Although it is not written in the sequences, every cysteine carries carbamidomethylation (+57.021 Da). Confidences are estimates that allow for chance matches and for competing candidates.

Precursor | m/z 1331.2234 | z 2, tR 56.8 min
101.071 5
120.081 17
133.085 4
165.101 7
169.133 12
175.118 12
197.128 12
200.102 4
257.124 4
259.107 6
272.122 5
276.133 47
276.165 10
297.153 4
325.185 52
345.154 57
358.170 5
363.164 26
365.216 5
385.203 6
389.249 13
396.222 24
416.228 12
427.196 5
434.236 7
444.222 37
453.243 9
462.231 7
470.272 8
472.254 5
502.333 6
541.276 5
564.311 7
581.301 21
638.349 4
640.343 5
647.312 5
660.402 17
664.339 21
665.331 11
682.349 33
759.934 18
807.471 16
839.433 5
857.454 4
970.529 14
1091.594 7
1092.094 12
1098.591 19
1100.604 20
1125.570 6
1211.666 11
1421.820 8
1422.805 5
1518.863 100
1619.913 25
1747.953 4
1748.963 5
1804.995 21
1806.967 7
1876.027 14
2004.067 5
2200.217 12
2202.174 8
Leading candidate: FQSVPVQAGQTPPLLQYFGTLLTR
Confidence in the match: 99%
Competing matches: none close
Mods: none; Elemental formula: C124H193N31O34; Monoisotopic mass: 2660.4326 Da; Precursor mass error: -0.1 ppm; Intensity explained: 82%; Bond coverage: 19 of 23; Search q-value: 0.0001; Order taken from the database: F1-Q2, P5-V6, P13-L14, G19-T20
Peaks accounted for:
101.07  imm Q
120.08  imm F
169.13  internal-VP-CO
175.12  y1
197.13  internal-VP
200.10  internal-QA
257.12  internal-QAG
259.11  b2-NH3
276.13  b2
276.17  y2
325.19  internal-PVQ
345.15  b3-H2O
358.17  internal-AGQT
363.16  b3
389.25  y3
396.22  internal-PVQA
434.24  a4
444.22  b4-H2O
453.24  internal-PVQAG
462.23  b4
502.33  y4
541.28  b5-H2O
581.30  internal-PVQAGQ
640.34  b6-H2O
660.40  y6
759.93  y13++
807.47  y7
839.43  b8-H2O
857.45  b8
970.53  y8
1091.59  y20-H2O++
1092.09  y20-NH3++
1098.59  y9
1100.60  y20++
1125.57  b11-H2O
1211.67  y10
1421.82  y12
1518.86  y13
1619.91  y14
1747.95  y15
1748.96  y15 13C
1805.00  y16
1876.03  y17
2004.07  y18
2200.22  y20

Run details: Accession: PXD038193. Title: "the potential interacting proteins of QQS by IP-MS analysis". The sample was taken from Arabidopsis thaliana. Anthers at flower stages 12-15 were collected; proteins were immunoprecipitated via the FLAG or GFP tag and analysed by LC-MS/MS on an LTQ instrument. The sample: material: anthers; time: flower stage 12-15; genotype: QQS overexpression (35S:QQS-Flag); extract: anti-FLAG immunoprecipitation. Digest: trypsin. Instrument and fragmentation method: LTQ, HCD.